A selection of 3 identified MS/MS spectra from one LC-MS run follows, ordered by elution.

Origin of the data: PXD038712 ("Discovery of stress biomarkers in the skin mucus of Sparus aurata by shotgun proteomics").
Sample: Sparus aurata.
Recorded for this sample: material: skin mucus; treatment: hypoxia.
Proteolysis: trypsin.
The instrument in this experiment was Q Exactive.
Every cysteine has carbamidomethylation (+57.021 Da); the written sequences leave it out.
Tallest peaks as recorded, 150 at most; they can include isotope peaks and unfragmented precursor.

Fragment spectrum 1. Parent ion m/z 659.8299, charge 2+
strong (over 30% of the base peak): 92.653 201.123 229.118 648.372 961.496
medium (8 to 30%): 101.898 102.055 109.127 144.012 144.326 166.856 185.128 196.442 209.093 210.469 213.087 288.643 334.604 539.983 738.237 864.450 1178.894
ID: VEEPDTPSFVAK
Est. probability: 0.90
Not ruled out: -
Explained intensity: 54% | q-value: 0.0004 | Measured neutral mass: 1317.645 Da | Order taken from the database: V1-E2, D5-T6, P7-K12
Fragment assignments: 102.06 imm(E), 201.12 a2, 213.09 internal PD, 229.12 b2, 648.37 y6, 864.45 y8, 961.50 y9

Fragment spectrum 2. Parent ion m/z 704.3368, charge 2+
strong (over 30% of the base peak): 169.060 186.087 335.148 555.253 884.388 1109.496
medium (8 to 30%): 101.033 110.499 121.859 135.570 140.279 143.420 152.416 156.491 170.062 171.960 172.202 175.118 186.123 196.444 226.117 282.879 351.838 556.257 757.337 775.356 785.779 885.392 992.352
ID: ANIPQSFTVDCR
Est. probability: 0.90
Not ruled out: -
Explained intensity: 52% | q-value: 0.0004 | Measured neutral mass: 1406.659 Da | Order taken from the database: A1-N2, P4-Q5, S6-D10
Fragment assignments: 169.06 b2-NH3, 175.12 y1, 186.09 b2, 226.12 internal PQ, 335.15 y2, 555.25 y9++, 884.39 y7, 885.39 y7 isotope, 1109.50 y9

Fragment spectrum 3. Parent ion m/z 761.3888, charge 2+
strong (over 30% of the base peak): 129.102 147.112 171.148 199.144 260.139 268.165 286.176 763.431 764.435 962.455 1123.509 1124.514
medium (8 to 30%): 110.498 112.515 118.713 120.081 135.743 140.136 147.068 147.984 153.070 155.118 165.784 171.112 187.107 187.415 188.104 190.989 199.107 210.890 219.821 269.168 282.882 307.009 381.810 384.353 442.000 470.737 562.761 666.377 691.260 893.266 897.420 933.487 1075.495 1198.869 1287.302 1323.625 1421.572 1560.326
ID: VVSLPEYSEELEK
Est. probability: 0.90
Not ruled out: -
Explained intensity: 38% | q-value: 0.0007 | Measured neutral mass: 1520.763 Da | Order taken from the database: P5-E6, Y7-E12
Fragment assignments: 129.10 y1-H2O, 147.11 y1, 171.15 a2, 199.14 b2, 268.17 b3-H2O, 269.17 b3-H2O isotope, 286.18 b3, 897.42 y7, 1123.51 y9, 1124.51 y9 isotope, 1323.63 y11